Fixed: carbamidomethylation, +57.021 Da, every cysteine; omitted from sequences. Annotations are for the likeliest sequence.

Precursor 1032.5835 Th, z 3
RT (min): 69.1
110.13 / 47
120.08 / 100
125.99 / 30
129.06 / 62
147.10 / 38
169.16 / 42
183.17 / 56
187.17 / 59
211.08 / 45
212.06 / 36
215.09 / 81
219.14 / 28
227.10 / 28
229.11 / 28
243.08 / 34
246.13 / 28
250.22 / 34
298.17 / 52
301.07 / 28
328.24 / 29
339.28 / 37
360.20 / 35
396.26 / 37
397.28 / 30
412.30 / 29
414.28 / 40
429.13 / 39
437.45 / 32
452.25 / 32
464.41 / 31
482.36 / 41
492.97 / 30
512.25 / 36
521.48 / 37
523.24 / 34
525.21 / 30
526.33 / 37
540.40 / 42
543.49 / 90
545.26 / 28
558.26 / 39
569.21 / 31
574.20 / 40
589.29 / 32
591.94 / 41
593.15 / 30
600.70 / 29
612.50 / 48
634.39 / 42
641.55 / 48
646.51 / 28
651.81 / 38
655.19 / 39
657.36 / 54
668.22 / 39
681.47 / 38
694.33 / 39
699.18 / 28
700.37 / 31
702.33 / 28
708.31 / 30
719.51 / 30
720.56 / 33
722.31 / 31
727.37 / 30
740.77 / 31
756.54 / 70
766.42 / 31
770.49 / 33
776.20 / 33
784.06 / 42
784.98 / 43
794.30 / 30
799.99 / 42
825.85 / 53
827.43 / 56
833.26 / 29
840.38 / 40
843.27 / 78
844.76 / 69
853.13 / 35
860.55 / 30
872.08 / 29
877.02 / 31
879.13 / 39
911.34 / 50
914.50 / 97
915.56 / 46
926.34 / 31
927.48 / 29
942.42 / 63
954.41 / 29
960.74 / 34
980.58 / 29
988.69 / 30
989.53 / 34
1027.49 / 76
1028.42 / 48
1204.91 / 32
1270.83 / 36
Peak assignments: 147.10 is y1 +K | 246.13 is y2 +V | 543.49 is y5 +PSL | 657.36 is y6 +N | 756.54 is y7 +V | 843.27 is y8 +S | 914.50 is y9 +A | 1027.49 is y10 +L | 784.06 is y15 2+ | 840.38 is y16 2+ +L | 215.09 is b2 +TL | 328.24 is b3 +L | 980.58 is b9 | 187.17 is a2 | 229.11 is y2-NH3 or b4 2+ | 120.08 is Imm-F | 915.56 is y9 iso1 | 1028.42 is y10 iso1
Best candidate: TLLEGPLKQSTFTLPLSNQLASVNPSLVK, 90%
Modified residues: none
Formula: C140H235N35O43
Theoretical neutral mass: 3094.7278 Da
Error: +0.3 ppm
Explained intensity: 26%
Bond coverage: 13 of 28
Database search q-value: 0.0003
From protein: Latent-transforming growth factor beta-binding protein 2 (Ltbp2, O08999)
Residues: 432-460
Stretches of unproven order: T1-L2, E4-Q9, S10-T13, P15-Q19, P25-L27

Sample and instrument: Origin (species): Mus musculus. The proteins were cleaved with trypsin. Fragments were measured at unit resolution, so match them within 0.5 m/z.